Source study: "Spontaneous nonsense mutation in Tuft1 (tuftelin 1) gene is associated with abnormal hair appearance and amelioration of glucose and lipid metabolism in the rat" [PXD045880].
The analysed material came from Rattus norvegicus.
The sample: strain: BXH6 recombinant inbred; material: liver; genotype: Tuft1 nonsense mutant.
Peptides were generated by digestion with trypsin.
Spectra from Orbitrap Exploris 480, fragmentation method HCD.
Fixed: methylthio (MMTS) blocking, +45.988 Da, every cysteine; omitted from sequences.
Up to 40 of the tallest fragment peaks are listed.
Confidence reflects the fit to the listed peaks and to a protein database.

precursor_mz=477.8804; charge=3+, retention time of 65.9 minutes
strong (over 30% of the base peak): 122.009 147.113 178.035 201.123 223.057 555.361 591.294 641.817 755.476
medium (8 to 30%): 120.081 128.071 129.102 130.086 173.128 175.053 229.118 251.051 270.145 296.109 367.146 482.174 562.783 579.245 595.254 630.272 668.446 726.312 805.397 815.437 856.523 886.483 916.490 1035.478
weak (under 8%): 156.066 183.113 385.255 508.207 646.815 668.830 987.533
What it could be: {"CTGYRPIIDACK": "99%"}
Modifications: only the fixed ones | Monoisotopic mass: 1430.6179 Da | Error: +1.0 ppm | Bond coverage: 9 of 11 | Organism: Rattus norvegicus
Fragment matches: a1 = 122.009 | y1-H2O = 129.102 | y1-NH3 = 130.086 | y1 = 147.113 | int ID-CO = 201.123 | a2 = 223.057 | int ID = 229.118 | b2 = 251.051 | y2 = 296.109 | y3 = 367.146 | y4 = 482.174 | y9²⁺ = 562.783 | y10²⁺ = 591.294 | y5 = 595.254 | y11²⁺ = 641.817 | y7 = 805.397